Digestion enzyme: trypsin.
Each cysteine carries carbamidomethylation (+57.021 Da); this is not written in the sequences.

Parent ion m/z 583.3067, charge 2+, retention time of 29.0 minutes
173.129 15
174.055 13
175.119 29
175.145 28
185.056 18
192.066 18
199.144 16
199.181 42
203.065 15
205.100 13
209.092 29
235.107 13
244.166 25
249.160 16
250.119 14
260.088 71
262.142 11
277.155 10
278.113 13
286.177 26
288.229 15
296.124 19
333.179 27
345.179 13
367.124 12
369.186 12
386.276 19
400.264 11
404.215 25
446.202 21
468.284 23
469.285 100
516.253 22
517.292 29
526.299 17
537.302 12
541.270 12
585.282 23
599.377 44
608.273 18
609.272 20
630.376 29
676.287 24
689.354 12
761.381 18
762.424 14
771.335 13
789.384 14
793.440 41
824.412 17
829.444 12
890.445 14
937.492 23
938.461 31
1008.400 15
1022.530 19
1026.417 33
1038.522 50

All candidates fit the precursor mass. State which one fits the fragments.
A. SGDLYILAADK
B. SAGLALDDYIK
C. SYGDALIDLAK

SGDLYILAADK (A). Series b and y, matched ions: 7 for A, 0 for B and 0 for C.

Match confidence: 0.99
Annotated peaks:
262.142: y2
333.179: y3
404.215: y4
517.292: y5
630.376: y6
793.440: y7
260.088: b3